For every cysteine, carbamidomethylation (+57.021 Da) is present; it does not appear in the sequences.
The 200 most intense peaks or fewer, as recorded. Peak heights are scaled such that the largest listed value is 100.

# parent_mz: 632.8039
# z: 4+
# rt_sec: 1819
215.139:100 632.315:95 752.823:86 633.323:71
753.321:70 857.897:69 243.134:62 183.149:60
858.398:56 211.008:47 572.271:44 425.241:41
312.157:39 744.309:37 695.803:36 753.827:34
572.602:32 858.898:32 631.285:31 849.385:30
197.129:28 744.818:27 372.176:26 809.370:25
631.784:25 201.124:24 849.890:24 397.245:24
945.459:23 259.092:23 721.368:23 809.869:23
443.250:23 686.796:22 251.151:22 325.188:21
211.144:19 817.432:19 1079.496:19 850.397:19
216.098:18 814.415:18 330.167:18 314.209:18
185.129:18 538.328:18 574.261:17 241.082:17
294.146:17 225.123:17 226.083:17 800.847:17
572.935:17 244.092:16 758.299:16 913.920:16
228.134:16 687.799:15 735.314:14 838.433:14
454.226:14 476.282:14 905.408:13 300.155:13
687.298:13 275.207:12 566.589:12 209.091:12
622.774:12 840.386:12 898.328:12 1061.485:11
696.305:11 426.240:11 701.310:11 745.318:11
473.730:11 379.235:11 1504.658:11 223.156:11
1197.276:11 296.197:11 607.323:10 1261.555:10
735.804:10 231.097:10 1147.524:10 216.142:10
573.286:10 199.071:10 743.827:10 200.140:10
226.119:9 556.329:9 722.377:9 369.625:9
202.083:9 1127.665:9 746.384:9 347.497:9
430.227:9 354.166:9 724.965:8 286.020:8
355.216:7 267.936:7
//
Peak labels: y2 (275.21); y4 (476.28); y5 (607.32); y6 (721.37); y8 (945.46); y9^3 (354.17); y10 (1147.52); y10^2 (574.26); y11 (1261.56); y12^2 (695.80); y13 (1504.66); y13^2 (752.82); y14^2 (809.37); y15^2 (857.90); y15^3 (572.27); b2 (243.13); b3 (330.17); b4 (443.25); b5 (556.33); b7 (814.42); y11-17^2 (622.77); y12-18^2 (686.80); y13-18^2 (743.83); y13-17^2 (744.31); y14-17^2 (800.85); y15-17^2 (849.39); b2-18 (225.12); b3-18 (312.16); b4-18 (425.24); b5-18 (538.33); b19-18^2 (1061.49); a2 (215.14); internal PL-28 (183.15); internal LN-28 (200.14); internal IS (201.12); internal NS (202.08); internal PL (211.14); internal NE-28 (216.10); internal NE-18 (226.08); internal LN (228.13); internal EE-28 (231.10); internal EE-18 (241.08); internal NE (244.09); internal EE (259.09); internal ISL-18 (296.20); internal ISL (314.21); internal PLN (325.19); internal LEE (372.18); internal EPLN (454.23); a2+i (216.14); b4-18+i (426.24); y15^3+i (572.60); y15^3+2i (572.94); y12-18^2+i (687.30); y12-18^2+2i (687.80); y12^2+i (696.31); y6+i (722.38); y13-17^2+i (744.82); y13-17^2+2i (745.32); y13^2+i (753.32); y13^2+2i (753.83); y14^2+i (809.87); y15-17^2+i (849.89); y15-17^2+2i (850.40); y15^2+i (858.40); y15^2+2i (858.90)
Peptide matches:
* EISLLEEPLNENSDSHNMSNKK: 0.99
Monoisotopic mass: 2527.1860 Da
Precursor error: +0.2 ppm
Cleavages seen: 16 of 21

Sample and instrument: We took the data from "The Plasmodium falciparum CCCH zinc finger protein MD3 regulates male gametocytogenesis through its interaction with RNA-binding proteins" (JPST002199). The study asks how the CCCH zinc finger protein MD3 controls male gametocyte development in Plasmodium falciparum. Proximity labelling (BioID) of MD3 in gametocytes, followed by mass spectrometry of the biotinylated proteins, was used to map its interaction network. Conditions of this sample: organism: Plasmodium falciparum. Enzymatic digestion was performed using trypsin. Fragment ions were generated by HCD.